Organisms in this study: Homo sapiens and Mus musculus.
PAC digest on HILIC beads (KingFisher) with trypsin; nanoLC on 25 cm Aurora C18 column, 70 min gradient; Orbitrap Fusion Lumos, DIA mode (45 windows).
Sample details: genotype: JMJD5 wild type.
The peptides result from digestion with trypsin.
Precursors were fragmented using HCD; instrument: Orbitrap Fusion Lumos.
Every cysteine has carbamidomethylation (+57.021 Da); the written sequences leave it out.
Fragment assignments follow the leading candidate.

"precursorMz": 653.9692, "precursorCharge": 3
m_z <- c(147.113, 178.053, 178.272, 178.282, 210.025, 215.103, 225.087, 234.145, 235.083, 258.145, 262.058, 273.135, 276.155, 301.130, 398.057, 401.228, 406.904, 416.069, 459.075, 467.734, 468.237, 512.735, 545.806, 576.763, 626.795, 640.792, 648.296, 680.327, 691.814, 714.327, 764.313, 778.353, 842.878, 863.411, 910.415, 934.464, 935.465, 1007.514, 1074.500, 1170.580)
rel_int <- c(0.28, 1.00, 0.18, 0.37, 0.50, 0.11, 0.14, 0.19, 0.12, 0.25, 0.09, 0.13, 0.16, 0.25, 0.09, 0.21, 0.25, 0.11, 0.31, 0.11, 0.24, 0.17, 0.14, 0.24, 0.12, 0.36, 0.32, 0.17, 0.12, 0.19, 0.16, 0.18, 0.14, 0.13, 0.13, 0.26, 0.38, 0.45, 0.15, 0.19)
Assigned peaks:
ion	m/z
y1+ +K	147.113
y2+ +E	276.155
y5+ +FQE	680.327
y14++	863.411
b2+ +HN(-17.03)	235.083
b8+	910.415
b9++ +N	512.735
b10++ +Q	576.763
b11++ +Q	640.792
b12++ +F	714.327
b13++ +Q	778.353
b14++ +E	842.878
y2-H2O+	258.145
precursor-NH3+++	648.296
Possible sequences:
* HN(-17.03)GTDRFVNQQFQEEK | more likely than not, 75%
* something else | less likely, 25%
Precursor neutral mass: 1958.886 Da